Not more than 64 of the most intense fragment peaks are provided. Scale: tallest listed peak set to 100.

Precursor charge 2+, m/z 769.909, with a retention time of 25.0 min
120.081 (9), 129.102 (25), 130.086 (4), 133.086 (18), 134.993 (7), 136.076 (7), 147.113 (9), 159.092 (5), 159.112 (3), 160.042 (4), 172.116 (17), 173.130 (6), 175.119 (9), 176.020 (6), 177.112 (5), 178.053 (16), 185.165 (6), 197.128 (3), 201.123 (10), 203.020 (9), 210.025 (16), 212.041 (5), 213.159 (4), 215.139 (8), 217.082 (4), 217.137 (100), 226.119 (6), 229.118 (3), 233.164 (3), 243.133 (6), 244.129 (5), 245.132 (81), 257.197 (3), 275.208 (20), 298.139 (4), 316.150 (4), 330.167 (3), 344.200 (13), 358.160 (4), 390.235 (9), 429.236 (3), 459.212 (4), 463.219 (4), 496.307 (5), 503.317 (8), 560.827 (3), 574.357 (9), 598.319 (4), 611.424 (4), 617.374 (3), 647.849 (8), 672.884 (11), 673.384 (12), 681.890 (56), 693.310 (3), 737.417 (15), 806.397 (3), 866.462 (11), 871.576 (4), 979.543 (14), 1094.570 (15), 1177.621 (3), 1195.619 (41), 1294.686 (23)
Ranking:
- MLVTDLEYALDKK [99%]
Calculated monoisotopic mass: 1537.8062 Da | Intensity explained: 66% | Cleavages seen: 11 of 12 | Protein match: Nonsense-mediated mRNA decay factor SMG7 (Smg7, Q5RJH6) | Position in protein: 43-55 | Residues the ladder does not order: M1-L2
Annotated peaks:
ion	m/z
y1-H2O+	129.102
y1-NH3+	130.086
imm Y	136.076
y1+	147.113
internal VT-CO	173.130
internal LV-CO	185.165
internal VT	201.123
internal LV	213.159
internal LE-CO	215.139
internal TD	217.082
a2+	217.137
internal DL	229.118
internal LE	243.133
internal DK	244.129
b2+	245.132
y2-H2O+	257.197
y2+	275.208
internal VTD-H2O	298.139
internal VTD	316.150
internal TDL	330.167
b3+	344.200
internal DLE	358.160
y3+	390.235
internal LVTD	429.236
internal YALD	463.219
y4+	503.317
y5+	574.357
y10++	598.319
y11++	647.849
y6+	737.417
y7+	866.462
y8+	979.543
y9+	1094.570
y10+	1195.619
y11+	1294.686

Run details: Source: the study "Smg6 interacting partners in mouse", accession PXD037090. The sample is from Mus musculus. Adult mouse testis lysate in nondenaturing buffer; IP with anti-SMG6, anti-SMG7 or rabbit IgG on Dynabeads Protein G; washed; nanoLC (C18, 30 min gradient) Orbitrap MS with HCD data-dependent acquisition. Proteolysis was carried out with trypsin. Instrument: LTQ Orbitrap Elite; fragmentation: HCD.